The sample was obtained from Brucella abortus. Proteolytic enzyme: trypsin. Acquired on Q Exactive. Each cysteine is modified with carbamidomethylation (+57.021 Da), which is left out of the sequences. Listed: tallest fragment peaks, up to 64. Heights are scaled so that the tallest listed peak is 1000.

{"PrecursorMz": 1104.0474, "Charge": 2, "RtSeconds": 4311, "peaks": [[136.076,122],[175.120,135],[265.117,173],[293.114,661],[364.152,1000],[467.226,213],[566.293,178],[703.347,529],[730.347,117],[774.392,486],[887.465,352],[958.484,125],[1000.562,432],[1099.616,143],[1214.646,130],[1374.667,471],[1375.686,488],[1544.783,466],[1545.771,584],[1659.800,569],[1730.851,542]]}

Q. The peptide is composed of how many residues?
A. 19 residues in total.

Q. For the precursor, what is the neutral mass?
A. From (m/z − 1.00728) × 2 we get 2206.080 Da.

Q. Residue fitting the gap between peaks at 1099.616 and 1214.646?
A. The gap amounts to 115.030; the matching residue is aspartate (D) at residue mass 115.027.

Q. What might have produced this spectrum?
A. {"YEAIADGLCDVLLAHVYER": "99%"}

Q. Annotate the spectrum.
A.
| m/z | ion |
|---|---|
| 136.076 | imm(Y) |
| 175.120 | y1+ |
| 265.117 | a2+ |
| 293.114 | b2+ |
| 364.152 | b3+ |
| 467.226 | y3+ |
| 566.293 | y4+ |
| 703.347 | y5+ |
| 774.392 | y6+ |
| 887.465 | y7+ |
| 1000.562 | y8+ |
| 1099.616 | y9+ |
| 1214.646 | y10+ |
| 1374.667 | y11+ |
| 1544.783 | y13+ |
| 1659.800 | y14+ |
| 1730.851 | y15+ |

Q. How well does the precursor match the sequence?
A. The calculated value is m/z 1104.0437, and the resulting error is +3.3 ppm.

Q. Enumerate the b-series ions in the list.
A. b2 and b3.